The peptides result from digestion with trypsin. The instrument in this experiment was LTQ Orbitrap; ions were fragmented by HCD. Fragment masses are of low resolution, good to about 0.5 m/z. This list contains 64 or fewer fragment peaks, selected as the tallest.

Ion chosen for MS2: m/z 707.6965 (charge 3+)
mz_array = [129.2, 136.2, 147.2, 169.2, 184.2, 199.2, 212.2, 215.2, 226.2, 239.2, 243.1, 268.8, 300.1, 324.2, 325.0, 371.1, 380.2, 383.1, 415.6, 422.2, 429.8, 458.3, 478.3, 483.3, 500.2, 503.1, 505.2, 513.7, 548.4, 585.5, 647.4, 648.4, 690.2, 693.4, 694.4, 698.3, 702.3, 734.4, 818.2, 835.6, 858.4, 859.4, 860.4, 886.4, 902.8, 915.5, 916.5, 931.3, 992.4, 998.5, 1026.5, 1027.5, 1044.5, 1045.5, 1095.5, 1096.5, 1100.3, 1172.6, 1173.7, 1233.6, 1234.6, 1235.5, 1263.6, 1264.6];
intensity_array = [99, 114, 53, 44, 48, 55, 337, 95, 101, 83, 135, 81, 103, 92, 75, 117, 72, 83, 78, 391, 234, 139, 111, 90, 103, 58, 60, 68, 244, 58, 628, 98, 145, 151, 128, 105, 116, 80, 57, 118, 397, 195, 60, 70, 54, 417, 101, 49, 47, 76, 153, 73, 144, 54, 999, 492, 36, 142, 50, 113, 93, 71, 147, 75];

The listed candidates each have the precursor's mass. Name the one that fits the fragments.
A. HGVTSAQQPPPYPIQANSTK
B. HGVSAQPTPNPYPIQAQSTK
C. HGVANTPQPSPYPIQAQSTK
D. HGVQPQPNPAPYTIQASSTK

Answer: D

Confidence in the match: firm, 99%
Assignments: y10 (1095.5), b6 (647.4), y10+i (1096.5), b8 (858.4), y4 or b4 (422.2), y10(2+) (548.4), b8(2+) (429.8), b8+i (859.4), b10 (1026.5), y12 (1263.6), y8 (835.6), b9(2+) (478.3), y9(2+) (500.2), b6+i (648.4), b6(2+) (324.2), y7 (734.4), y9 (998.5), y12+i (1264.6), b10+i (1027.5), b10(2+) (513.7), y1 (147.2), y19(2+) (992.4)